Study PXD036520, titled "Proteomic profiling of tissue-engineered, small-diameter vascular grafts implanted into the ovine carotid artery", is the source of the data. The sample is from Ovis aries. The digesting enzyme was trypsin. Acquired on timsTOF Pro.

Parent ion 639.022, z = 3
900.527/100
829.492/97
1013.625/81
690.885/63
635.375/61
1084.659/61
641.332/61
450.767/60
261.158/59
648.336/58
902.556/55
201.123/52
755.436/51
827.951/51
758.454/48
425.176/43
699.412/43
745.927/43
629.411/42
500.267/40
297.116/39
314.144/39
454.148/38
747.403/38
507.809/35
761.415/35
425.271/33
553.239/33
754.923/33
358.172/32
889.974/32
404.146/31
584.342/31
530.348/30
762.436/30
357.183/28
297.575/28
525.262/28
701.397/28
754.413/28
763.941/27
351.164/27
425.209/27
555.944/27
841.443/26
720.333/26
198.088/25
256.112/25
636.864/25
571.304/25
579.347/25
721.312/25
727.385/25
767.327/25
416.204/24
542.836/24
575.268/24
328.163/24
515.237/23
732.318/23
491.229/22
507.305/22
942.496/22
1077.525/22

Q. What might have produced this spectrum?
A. FLEQQNAALAAEVNRLK
Assignment confidence: 99%

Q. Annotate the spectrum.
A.
261.16	b2+
314.14	int. QNA
450.77	y8++
507.31	y9++
530.35	y4+
542.84	y10++
629.41	y5+
635.38	y12++
690.89	y13-NH3++
754.41	y14-H2O++
754.92	y14-NH3++
758.45	y6+
827.95	y15++
829.49	y7+
900.53	y8+
1013.63	y9+
1084.66	y10+

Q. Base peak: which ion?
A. m/z 900.527 = y8+; the last 8 residues (AAEVNRLK), charge 1+.